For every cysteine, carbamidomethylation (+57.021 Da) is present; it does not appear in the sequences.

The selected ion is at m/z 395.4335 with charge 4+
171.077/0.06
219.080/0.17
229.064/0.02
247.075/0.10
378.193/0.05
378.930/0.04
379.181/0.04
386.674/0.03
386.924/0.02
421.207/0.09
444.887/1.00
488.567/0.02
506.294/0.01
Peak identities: 219.080 a2, 229.064 b2-H2O, 247.075 b2, 378.193 y9+++, 421.207 y10+++, 444.887 y11+++, 488.567 y12+++
Potential peptides:
1. DMAEAREEAMNRR: 90%
Elemental formula: C60H103N23O23S2
Theoretical neutral mass: 1577.7039 Da
Mass error: +0.7 ppm
Matched intensity: 87%
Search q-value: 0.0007
Protein: 26S proteasome non-ATPase regulatory subunit 9 (Psmd9, Q9CR00)
Neutral mass: 1577.705 Da

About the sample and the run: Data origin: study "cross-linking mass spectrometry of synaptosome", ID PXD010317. The origin of the sample is Mus musculus. The sample: run type: fraction series; strain: C57BL/6; material: hippocampus; extract: synaptosome fraction; treatment: DSSO cross-linking; fraction: SCX fraction 19. The protease here was trypsin. Spectra were recorded on LTQ Orbitrap Elite using CID fragmentation.